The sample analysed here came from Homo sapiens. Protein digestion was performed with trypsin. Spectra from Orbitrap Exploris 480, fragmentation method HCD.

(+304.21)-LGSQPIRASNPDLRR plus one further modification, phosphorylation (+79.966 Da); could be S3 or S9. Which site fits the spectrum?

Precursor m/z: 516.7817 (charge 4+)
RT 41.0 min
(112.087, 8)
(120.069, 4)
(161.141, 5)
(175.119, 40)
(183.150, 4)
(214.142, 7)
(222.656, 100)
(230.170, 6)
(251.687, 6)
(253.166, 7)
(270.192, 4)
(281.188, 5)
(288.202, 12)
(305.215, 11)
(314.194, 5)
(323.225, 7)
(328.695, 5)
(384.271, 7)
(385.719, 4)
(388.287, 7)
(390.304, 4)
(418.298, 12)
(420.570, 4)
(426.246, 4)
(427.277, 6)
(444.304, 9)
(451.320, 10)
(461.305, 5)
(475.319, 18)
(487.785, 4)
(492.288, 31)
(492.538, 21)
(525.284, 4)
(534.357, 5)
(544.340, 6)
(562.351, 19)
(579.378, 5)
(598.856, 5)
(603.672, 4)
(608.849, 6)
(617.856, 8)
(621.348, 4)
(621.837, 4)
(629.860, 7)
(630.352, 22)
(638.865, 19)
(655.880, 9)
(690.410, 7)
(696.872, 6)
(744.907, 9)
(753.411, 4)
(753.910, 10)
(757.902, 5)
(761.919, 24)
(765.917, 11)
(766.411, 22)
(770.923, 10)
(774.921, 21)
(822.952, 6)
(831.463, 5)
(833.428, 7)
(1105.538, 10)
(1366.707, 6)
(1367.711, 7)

So it is S9: (+304.21)-LGSQPIRAS(+79.97)NPDLRR. A fit to b_3 at 562.351 and b_4 at 690.410 is obtained with S9 and not with S3.

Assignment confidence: 99%
Fragment ions: {"imm R-NH3": 112.087, "y_1": 175.119, "y_3-NH3^2": 214.142, "y_3^2": 222.656, "int. IR": 270.192, "tag ion": 305.215, "y_2-NH3": 314.194, "y_5^2": 328.695, "y_6^2": 385.719, "a_1": 390.304, "b_1": 418.298, "y_3-NH3": 427.277, "y_3": 444.304, "b_2": 475.319, "p-H3PO4^4": 492.288, "p-H3PO4^4 M+1": 492.538, "a_3": 534.357, "b_3-H2O": 544.340, "b_3": 562.351, "b_9-H3PO4^2": 598.856, "y_11-H3PO4^2": 638.865, "b_10-H3PO4^2": 655.880, "b_4": 690.410, "b_12-H3PO4^2": 761.919, "y_14-H3PO4^2": 774.921}